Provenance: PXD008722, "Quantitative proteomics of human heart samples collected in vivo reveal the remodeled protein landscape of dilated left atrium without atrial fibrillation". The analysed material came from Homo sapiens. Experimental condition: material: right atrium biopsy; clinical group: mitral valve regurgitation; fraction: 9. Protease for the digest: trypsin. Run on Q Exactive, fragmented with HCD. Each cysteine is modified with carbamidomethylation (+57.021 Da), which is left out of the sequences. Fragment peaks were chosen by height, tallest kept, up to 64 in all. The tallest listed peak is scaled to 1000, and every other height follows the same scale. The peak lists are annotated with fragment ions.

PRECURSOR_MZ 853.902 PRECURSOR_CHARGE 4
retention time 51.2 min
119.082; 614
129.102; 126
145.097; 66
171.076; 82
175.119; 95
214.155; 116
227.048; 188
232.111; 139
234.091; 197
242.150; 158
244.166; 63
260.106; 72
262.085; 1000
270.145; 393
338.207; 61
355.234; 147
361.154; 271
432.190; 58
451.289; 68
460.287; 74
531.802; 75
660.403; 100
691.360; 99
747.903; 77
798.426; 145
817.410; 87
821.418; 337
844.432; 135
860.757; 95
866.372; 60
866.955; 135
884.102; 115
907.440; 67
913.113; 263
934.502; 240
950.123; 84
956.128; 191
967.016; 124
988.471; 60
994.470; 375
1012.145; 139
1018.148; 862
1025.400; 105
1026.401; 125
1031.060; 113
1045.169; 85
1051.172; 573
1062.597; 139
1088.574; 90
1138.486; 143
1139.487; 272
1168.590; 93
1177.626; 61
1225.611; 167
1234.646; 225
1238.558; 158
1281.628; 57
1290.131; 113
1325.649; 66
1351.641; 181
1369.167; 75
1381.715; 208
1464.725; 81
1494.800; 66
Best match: no reliable match
Measured neutral mass: 3411.579 Da